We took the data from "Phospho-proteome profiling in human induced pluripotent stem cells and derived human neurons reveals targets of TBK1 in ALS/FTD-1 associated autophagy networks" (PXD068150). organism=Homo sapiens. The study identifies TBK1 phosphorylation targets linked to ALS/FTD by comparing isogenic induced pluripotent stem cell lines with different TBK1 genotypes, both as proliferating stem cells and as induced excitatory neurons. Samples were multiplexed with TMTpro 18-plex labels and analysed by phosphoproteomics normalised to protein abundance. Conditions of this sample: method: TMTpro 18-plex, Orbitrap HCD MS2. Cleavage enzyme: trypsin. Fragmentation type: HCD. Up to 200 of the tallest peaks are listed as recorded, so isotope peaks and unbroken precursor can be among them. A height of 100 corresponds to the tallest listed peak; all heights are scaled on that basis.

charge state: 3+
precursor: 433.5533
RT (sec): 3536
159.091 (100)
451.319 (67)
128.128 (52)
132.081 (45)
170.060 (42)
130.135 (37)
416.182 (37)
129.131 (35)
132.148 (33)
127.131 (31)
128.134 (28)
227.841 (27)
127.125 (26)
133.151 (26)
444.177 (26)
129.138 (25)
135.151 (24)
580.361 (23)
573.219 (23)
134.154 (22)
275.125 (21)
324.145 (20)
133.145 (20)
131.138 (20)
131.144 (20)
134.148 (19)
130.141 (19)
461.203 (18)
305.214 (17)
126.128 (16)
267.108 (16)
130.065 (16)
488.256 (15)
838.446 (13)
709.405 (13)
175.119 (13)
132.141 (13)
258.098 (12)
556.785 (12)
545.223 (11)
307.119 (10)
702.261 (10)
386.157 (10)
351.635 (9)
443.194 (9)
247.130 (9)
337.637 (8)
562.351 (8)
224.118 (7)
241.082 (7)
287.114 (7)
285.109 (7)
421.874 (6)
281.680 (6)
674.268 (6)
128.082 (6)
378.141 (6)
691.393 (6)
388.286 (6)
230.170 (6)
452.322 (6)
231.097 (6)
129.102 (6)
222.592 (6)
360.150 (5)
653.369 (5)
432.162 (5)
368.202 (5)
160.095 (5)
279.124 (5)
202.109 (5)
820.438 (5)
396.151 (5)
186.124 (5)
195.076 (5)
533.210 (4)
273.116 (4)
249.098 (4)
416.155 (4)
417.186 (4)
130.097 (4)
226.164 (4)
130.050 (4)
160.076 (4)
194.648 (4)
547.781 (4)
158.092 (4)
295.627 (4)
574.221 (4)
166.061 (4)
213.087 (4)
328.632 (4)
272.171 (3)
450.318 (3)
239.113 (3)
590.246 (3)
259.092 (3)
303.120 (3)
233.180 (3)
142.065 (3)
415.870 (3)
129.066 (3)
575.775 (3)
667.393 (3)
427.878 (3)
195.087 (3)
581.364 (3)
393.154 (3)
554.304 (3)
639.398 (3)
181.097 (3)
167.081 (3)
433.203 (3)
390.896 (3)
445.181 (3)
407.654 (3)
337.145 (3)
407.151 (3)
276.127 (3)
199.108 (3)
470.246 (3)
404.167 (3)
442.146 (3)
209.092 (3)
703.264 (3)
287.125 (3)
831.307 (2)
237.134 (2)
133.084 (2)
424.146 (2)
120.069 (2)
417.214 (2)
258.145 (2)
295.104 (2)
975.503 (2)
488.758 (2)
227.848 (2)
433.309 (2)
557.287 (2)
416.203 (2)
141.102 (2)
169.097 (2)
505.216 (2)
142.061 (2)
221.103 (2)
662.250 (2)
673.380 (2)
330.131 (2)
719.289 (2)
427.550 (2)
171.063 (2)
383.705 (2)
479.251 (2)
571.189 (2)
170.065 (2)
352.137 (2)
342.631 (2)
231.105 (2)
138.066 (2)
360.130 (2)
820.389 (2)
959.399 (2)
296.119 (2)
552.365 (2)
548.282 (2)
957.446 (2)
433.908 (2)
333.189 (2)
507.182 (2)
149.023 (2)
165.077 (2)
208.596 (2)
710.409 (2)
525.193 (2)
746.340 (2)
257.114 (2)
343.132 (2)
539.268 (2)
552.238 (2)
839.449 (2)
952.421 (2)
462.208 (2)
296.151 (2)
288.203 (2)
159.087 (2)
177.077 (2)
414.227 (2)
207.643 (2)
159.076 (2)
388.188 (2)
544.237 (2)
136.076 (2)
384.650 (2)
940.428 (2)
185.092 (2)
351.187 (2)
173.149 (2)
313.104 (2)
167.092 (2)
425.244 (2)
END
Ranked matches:
1) WHHEEEK[TMTpro]: 0.99
Mods: a TMTpro tag on K7 | Calculated monoisotopic mass: 1297.6376 Da | Mass error: +0.4 ppm | Bond coverage: 6 of 6 | Protein: G patch domain-containing protein 4 (GPATCH4, Q5T3I0) | Position in protein: 296-302 | Species: Homo sapiens | Order not fixed by the main ion series: none
Explained peaks: reporter 126.128 | reporter 127.125 | reporter 127.131 | reporter 128.128 | reporter 128.134 | reporter 129.131 | reporter 129.138 | reporter 130.135 | reporter 130.141 | reporter 131.138 | reporter 131.144 | reporter 132.141 | reporter 132.148 | reporter 133.145 | reporter 133.151 | reporter 134.148 | reporter 134.154 | reporter 135.151 | imm(W) 159.091 | imm(W) M+1 160.095 | y1^2 226.164 | b3^2 231.105 | y2-H2O^2 281.680 | b4^2 295.627 | a2 296.151 | intact tag 305.214 | b2 324.145 | b5^2 360.150 | internal HEE-H2O 378.141 | internal HHE-H2O 386.157 | internal HEE 396.151 | internal HHE 404.167 | precursor-H2O^3 427.550 | precursor-NH3^3 427.878 | y1-H2O 433.309 | b3-H2O 443.194 | y1 451.319 | y1 M+1 452.322 | b3 461.203 | b3 M+1 462.208 | y5-H2O^2 479.251 | y5^2 488.256 | y5^2 M+1 488.758 | internal HEEE 525.193 | internal HHEE 533.210 | y6-H2O^2 547.781 | y6-H2O^2 M+1 548.282 | y6^2 556.785 | y6^2 M+1 557.287 | y2-H2O 562.351 | y2 580.361 | y2 M+1 581.364 | b4 590.246 | y3-H2O 691.393 | y3 709.405 | y3 M+1 710.409 | b5 719.289 | y4-H2O 820.438 | y4 838.446 | y4 M+1 839.449 | y5 975.503